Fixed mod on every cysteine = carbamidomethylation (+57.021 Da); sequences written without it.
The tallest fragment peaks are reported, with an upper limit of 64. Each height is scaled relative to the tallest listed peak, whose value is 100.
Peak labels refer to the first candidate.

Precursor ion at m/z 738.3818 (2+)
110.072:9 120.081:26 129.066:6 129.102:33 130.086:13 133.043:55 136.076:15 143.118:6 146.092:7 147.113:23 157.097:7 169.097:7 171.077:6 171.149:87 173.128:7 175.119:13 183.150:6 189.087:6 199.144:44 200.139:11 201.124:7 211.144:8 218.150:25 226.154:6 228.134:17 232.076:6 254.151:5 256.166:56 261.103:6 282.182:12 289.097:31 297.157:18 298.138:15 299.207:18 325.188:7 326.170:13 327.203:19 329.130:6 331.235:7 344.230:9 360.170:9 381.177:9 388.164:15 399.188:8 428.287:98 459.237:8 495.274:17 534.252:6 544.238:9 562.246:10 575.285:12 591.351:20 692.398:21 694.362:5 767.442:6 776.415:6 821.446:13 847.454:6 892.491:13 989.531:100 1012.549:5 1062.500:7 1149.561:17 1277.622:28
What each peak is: 147.113 is y1 +K, 218.150 is y2 +A, 331.235 is y3 +L, 428.287 is y4 +P, 591.351 is y5 +Y, 692.398 is y6 +T, 821.446 is y7 +E, 989.531 is y9 +PA, 495.274 is y9^2+, 1149.561 is y10 +C, 575.285 is y10^2+, 1277.622 is y12 +GA, 199.144 is b2 +VV, 256.166 is b3 +G, 327.203 is b4 +A, 129.102 is y1-18, 130.086 is y1-17, 200.139 is y2-18, 201.124 is y2-17, 171.149 is a2, 299.207 is a4, 129.066 is internal GA, 157.097 is internal VG, 169.097 is internal PA, 183.150 is internal PL-28, 211.144 is internal PL, 228.134 is internal VGA, 232.076 is internal AC, 282.182 is internal PLA, 289.097 is internal GAC, 298.138 is internal PAE, 329.130 is internal ACP, 388.164 is internal VGAC, 399.188 is internal PAET, 133.043 is immonium C(cam), 136.076 is immonium Y
Best hit: VVGACPAETYPLAK
Reliability: 0.99
PTMs: only the fixed ones
Monoisotopic mass: 1474.7490 Da
Error: +0.0 ppm
Explained intensity: 78%
Cleavages seen: 11 of 13
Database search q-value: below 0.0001
Species: Phaeodactylum tricornutum
Observed mass: 1474.749 Da
Order not shown by the fragments: P6-A7

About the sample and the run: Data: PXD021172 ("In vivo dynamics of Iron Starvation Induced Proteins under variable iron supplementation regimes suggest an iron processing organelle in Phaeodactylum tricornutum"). The sample was obtained from Phaeodactylum tricornutum. Experimental condition: material: cells. The proteins were cleaved with trypsin. Measurements were performed with Q Exactive Plus as the instrument.